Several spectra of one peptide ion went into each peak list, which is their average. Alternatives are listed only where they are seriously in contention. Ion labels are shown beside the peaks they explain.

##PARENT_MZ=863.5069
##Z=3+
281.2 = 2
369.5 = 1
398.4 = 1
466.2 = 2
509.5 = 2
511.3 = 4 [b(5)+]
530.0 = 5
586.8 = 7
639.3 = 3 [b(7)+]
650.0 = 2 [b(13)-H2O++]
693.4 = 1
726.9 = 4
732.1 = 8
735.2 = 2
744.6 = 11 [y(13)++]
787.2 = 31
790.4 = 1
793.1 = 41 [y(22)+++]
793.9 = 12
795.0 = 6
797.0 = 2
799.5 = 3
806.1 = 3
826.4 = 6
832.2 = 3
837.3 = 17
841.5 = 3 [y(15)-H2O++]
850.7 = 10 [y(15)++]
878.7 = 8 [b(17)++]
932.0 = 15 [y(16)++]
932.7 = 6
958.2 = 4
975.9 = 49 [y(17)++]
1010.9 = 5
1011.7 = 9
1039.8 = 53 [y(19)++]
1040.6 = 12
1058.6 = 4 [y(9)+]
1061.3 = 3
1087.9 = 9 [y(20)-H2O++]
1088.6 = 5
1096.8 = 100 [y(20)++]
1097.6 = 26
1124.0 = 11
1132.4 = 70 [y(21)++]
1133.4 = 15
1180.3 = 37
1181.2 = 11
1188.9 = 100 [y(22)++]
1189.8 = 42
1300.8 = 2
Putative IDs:
- IVLANGASYLVNTTLPKPYILSIK: 0.99
Elemental formula: C122H202N28O33
Theoretical neutral mass: 2587.4989 Da

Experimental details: In terms of species, the sample is from Schizosaccharomyces pombe. Spectra were acquired by CID fragmentation. The fragment scans are low resolution (about ±0.5 m/z).